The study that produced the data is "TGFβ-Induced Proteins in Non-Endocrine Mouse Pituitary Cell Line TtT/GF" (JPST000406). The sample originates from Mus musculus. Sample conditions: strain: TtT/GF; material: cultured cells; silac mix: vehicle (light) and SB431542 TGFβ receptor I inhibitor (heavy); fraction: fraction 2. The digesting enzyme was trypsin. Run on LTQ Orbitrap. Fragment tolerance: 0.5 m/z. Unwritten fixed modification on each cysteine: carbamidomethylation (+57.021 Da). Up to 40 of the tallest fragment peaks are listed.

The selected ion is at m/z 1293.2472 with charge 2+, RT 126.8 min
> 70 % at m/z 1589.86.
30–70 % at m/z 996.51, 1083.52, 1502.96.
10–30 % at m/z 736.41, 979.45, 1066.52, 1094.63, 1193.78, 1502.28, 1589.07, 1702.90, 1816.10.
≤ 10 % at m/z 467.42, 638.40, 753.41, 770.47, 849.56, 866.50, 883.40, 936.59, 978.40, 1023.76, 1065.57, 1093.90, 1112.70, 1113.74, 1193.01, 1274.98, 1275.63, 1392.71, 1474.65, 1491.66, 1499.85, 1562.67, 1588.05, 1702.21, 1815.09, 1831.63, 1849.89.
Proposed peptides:
  DQAVENILLSPLVVASSLGLVSLGGK[+6.0201] (high, 90%)
Modifications: a heavy SILAC label on K26
Elemental formula: C109[13C]6H199N29O37
Backbone bonds with an ion: 11 of 25
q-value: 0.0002
Protein's organism: Mus musculus
Ion assignments:
467.42,y5
736.41,y8
849.56,y9
936.59,y10
1023.76,y11
1094.63,y12
1193.78,y13
1502.96,y16
1589.86,y17
1702.90,y18
1816.10,y19
770.47,b7
883.40,b8
996.51,b9
1083.52,b10
1392.71,b13
1491.66,b14
1562.67,b15
1849.89,b18
753.41,b7-NH3
866.50,b8-NH3
978.40,b9-H2O
979.45,b9-NH3
1065.57,b10-H2O
1066.52,b10-NH3
1275.63,b12-H2O
1474.65,b14-NH3